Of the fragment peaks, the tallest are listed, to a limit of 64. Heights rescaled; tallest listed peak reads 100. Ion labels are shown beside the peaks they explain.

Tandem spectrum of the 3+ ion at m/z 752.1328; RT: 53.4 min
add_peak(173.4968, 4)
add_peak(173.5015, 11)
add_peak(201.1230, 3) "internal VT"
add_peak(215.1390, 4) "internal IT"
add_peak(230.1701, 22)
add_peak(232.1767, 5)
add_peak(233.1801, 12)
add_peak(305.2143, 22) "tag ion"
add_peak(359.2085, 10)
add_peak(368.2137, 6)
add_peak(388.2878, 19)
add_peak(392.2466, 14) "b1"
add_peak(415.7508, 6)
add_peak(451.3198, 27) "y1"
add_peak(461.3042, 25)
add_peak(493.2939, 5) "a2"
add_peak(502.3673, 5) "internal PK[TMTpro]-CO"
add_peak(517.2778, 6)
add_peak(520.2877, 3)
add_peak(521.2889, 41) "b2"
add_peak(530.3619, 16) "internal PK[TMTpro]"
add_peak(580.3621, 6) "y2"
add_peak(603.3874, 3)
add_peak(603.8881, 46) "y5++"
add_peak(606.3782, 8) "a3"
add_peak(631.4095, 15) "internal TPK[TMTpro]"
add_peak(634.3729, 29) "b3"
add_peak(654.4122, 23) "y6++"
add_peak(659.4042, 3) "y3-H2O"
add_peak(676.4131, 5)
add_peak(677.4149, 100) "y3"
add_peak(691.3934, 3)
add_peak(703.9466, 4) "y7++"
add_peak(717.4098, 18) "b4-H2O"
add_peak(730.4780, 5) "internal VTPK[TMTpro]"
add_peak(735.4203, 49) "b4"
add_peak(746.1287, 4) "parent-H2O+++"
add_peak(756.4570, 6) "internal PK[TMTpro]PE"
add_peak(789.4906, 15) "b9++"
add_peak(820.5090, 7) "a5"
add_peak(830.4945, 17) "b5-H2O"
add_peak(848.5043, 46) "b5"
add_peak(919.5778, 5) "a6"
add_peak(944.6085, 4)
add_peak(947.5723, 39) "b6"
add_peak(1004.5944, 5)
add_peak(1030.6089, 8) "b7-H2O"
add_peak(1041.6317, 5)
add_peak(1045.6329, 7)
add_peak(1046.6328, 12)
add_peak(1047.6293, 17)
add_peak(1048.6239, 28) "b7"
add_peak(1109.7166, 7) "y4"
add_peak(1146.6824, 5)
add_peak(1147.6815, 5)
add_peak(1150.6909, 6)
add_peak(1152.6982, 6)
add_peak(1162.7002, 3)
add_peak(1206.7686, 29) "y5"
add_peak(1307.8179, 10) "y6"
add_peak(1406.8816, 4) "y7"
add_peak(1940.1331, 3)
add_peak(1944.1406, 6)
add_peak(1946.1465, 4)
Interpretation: [TMTpro]-SEITLVTPK[TMTpro]PEK[TMTpro]
Reliability: 0.99
Mods: a TMTpro tag on the N-terminus, a TMTpro tag on K9 and a TMTpro tag on K12; Molecular formula: C84[13C]21H179N17[15N]6O29; Monoisotopic mass: 2253.3766 Da; Precursor mass error: +0.0 ppm; Explained intensity: 74%; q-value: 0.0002; Source protein: Coatomer subunit gamma-2 (Copg2, D4ABY2); Protein positions: 590-601; Stretches of unproven order: none

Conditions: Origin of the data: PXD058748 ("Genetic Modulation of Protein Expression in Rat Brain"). Organism of origin: Rattus norvegicus. Digest: trypsin. Mass spectrometer Orbitrap Fusion, fragmentation HCD.